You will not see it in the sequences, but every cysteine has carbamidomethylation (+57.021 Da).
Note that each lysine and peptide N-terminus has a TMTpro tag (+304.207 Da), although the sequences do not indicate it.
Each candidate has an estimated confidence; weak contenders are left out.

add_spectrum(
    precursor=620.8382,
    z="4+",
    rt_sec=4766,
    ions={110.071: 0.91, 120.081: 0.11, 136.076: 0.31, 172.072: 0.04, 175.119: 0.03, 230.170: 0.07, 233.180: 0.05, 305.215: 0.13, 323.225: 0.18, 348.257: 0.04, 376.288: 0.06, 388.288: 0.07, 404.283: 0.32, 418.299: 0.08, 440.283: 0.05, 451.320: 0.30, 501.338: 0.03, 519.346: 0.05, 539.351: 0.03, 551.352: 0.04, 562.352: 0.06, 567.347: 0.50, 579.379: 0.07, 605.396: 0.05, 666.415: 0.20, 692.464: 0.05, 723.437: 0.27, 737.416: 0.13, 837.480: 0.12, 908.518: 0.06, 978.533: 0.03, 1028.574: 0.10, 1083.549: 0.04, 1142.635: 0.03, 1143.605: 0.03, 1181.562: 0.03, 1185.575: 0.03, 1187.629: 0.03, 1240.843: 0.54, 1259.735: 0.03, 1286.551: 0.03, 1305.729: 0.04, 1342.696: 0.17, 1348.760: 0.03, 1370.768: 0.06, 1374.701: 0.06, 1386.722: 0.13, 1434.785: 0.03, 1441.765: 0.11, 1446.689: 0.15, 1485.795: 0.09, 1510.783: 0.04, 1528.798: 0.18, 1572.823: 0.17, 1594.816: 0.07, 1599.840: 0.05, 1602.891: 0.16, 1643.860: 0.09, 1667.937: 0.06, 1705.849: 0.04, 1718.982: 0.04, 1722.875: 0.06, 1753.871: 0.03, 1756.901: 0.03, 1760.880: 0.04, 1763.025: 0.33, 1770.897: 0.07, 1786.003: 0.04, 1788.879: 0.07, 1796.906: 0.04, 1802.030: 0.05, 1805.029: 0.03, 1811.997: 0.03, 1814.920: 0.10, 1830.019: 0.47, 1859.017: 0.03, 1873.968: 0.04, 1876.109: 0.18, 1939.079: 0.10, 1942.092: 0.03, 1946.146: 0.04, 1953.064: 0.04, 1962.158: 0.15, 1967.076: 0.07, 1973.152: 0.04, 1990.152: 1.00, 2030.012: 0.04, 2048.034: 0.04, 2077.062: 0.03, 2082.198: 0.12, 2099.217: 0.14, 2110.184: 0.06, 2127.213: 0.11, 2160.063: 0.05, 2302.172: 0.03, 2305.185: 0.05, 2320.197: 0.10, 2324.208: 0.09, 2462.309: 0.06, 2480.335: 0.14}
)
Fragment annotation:
ion	m/z
b2	567.347
b1	404.283
imm. Y	136.076
y1	451.320
b4	723.437
b3	666.415
y11	1572.823
b11	1446.689
precursor	2480.335
y9	1386.722
tag ion	305.215
b5	837.480
y14	1814.920
y10	1485.795
y12	1643.860
b14	1788.879
y2	579.379
a1	376.288
y2-NH3	562.352
b6	908.518
y3	692.464
a14	1760.880
b16	2030.012
y14-H2O	1796.906
y16	2077.062
y7	1187.629
a2	539.351
Sequence: VYVGNASVAQDITQLQK and a calcium ion in place of two protons (+37.947 Da), position not fixed by the fragments (90%)

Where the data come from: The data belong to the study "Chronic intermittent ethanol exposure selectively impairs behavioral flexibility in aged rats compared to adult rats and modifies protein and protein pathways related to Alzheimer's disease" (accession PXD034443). Sampled organism(s): Rattus norvegicus. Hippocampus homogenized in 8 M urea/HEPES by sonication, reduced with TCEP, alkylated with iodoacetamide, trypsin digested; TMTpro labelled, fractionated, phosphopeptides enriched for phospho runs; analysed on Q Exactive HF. The peptides result from digestion with trypsin. Mass spectrometer used: Q Exactive HF.